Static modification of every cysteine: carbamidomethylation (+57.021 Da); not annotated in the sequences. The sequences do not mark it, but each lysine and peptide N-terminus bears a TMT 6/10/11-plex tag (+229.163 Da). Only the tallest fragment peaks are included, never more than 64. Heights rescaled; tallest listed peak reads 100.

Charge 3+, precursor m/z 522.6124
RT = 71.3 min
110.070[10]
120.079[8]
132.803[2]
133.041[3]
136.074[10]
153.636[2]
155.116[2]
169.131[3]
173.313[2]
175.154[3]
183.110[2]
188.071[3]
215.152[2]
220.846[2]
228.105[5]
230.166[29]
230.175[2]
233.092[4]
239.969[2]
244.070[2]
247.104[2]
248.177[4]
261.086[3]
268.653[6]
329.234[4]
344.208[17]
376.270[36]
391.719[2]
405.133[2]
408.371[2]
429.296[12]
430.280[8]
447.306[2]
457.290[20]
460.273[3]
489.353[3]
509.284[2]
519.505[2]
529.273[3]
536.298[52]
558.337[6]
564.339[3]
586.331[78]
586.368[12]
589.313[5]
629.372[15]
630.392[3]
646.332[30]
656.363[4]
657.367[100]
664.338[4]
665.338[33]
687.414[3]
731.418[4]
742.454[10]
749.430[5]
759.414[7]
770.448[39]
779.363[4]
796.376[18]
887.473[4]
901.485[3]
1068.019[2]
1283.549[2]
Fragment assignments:
- 376.270: y1 +K
- 536.298: y2 +C
- 268.653: y2^2+
- 665.338: y3 +E
- 796.376: y4 +M
- 344.208: b1 +N
- 457.290: b2 +I
- 586.331: b3 +E
- 657.367: b4 +A
- 770.448: b5 +L
- 901.485: b6 +M
- 429.296: a2
- 558.337: a3
- 629.372: a4
- 742.454: a5
- 233.092: internal ME-CO
- 261.086: internal ME
- 133.041: immonium C(cam)
- 230.166: cleaved tag
Best hit: NIEALMECK
Confidence: 99%
PTMs: only the fixed ones
Molecular formula: C61[13C]8H118N14[15N]2O20S2
Calculated mass: 1564.8359 Da
Precursor mass error: -13.1 ppm
Cleavages seen: 8 of 8
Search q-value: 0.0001
Protein: PHD finger protein 3 (Phf3, B2RQG2)
Protein's organism: Mus musculus
Neutral mass: 1564.815 Da
Residues the ladder does not order: none

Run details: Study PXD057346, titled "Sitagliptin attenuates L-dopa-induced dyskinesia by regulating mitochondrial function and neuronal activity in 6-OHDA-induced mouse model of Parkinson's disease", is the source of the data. The sample under study is from Mus musculus. Sample conditions: run type: fraction series; material: striatum; mixed conditions: vehicle + L-dopa and sitagliptin + L-dopa; fraction: fraction 01. Digestion protease: trypsin. Instrument and fragmentation method: Orbitrap Exploris 240, HCD.